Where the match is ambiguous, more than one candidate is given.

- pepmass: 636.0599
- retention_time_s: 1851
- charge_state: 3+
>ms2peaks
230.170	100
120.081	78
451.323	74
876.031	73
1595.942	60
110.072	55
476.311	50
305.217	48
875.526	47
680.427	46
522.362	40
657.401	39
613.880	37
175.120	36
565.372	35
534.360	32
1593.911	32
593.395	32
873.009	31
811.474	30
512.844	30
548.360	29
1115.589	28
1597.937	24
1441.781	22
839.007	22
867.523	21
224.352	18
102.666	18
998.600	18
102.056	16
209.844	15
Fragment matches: y1 +K[+304.2071] 451.32, y2 +A 522.36, y3 +A 593.40, y4 +S 680.43, y5 +M 811.47, b4^2+ 512.84, b5^2+ +A 548.36, b6^2+ +M 613.88, b7^2+ +S 657.40, tag ion 305.22
Assignment: [+304.2071]-K[+304.2071]LSSAMSAAK[+304.2071]
How sure: firm, 99%
Mods: a TMTpro tag on the N-terminus, a TMTpro tag on K1 and a TMTpro tag on K10 | Calculated monoisotopic mass: 1905.1539 Da | Precursor mass error: +2.1 ppm | Intensity explained: 33% | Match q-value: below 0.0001 | Observed mass: 1905.158 Da

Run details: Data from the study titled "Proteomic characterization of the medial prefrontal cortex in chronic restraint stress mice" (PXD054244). Organism: Mus musculus. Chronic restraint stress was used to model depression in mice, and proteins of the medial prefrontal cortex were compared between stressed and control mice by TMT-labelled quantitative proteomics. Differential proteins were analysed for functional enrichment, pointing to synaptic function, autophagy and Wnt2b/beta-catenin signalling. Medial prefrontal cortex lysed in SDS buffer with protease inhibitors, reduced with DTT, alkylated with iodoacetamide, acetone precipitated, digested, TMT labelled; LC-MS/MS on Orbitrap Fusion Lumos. Recorded for this sample: material: medial prefrontal cortex. Proteolysis was carried out with trypsin. Mass spectrometer used: Orbitrap Fusion Lumos.